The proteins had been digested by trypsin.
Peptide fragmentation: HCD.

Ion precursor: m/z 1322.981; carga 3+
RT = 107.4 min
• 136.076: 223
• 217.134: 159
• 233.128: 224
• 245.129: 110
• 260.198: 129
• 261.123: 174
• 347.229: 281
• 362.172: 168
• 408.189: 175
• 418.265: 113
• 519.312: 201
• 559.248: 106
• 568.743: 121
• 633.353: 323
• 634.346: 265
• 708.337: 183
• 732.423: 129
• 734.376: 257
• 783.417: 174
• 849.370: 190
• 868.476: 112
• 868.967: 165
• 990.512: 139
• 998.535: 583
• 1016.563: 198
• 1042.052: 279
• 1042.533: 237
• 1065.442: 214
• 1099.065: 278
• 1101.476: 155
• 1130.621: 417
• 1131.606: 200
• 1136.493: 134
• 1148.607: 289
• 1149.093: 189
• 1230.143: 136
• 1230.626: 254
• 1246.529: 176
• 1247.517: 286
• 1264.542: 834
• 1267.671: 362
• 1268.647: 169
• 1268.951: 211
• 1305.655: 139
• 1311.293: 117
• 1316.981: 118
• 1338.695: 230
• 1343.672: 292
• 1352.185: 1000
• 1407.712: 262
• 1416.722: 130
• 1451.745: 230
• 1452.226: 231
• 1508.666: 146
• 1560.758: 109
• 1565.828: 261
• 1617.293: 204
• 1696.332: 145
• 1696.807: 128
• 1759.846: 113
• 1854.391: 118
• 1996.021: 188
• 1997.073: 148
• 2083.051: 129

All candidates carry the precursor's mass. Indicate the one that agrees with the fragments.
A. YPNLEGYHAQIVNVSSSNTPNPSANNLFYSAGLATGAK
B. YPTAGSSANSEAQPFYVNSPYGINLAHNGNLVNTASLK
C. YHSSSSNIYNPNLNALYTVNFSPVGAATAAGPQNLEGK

Answer B: YPTAGSSANSEAQPFYVNSPYGINLAHNGNLVNTASLK.

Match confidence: 99%
Fragment ions: 1352.185 [y25++], 1264.542 [b13], 998.535 [y19++], 1130.621 [y11], 1267.671 [y12], 633.353 [y6], 1343.672 [y25-NH3++], 1148.607 [y22++], 1247.517 [b13-NH3], 347.229 [y3], 1042.052 [y20++], 1099.065 [y21++], 634.346 [y12++], 1407.712 [y26-NH3++], 1565.828 [y15], 1451.745 [y27++], 1338.695 [y13], 233.128 [a2], 136.076 [Imm-Y], 1065.442 [b11], 519.312 [y5], 1016.563 [y10], 849.370 [b9], 708.337 [internal-PFYVNS], 1246.529 [b13-H2O], 408.189 [internal-PFY], 783.417 [y15++], 261.123 [b2], 362.172 [b3], 217.134 [internal-PF-CO], 1508.666 [b15], 1230.143 [y23++], 1136.493 [b12], 260.198 [y2], 732.423 [y7], 1854.391 [b36++], 1316.981 [precursor-H2O+++], 418.265 [y4], 868.476 [y17++], 245.129 [internal-PF], 559.248 [b6-H2O]